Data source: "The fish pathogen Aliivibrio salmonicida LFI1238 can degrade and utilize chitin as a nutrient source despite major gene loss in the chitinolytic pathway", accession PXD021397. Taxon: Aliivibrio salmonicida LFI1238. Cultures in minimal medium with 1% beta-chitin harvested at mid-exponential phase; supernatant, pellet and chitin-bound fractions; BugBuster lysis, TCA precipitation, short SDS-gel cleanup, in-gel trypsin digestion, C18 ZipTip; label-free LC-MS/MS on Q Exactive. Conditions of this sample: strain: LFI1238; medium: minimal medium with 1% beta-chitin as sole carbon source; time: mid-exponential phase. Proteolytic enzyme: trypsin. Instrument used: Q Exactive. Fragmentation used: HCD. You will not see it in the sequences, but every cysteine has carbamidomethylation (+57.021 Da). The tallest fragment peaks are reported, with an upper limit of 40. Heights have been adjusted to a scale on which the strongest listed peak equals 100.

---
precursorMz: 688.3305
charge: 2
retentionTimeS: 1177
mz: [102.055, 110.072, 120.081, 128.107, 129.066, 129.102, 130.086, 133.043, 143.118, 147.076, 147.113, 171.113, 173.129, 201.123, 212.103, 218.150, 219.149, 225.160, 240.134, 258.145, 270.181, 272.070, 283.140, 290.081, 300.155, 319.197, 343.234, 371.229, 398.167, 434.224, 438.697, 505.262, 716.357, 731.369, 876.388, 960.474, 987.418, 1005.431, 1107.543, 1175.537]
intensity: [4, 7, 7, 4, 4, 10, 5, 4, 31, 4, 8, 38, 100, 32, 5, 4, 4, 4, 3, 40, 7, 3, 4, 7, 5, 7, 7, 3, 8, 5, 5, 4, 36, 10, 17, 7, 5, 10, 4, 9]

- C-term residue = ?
  K (lysine).

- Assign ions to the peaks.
  Imm-E at 102.055, y1-H2O at 129.102, y1-NH3 at 130.086, Imm-C(cam) at 133.043, y1 at 147.113, a2 at 173.129, b2 at 201.123, internal-PN at 212.103, y2 at 218.150, b3-H2O at 240.134, b3 at 258.145, internal-EC-H2O at 272.070, internal-PNA at 283.140, internal-EC at 290.081, internal-GLE at 300.155, y3 at 319.197, a4 at 343.234, b4 at 371.229, internal-PNAD at 398.167, y4 at 434.224, y8++ at 438.697, y5 at 505.262, y7 at 716.357, y8 at 876.388, y9-H2O at 987.418, y9 at 1005.431, y11 at 1175.537

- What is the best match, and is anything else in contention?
  SIGLECPNADTAK, probability 0.99
Likely interfering peptide: VAVFTQGANAEAAK (2+), giving b2 at 171.113, b3 at 270.181, y8 at 731.369, y10 at 960.474, y11 at 1107.543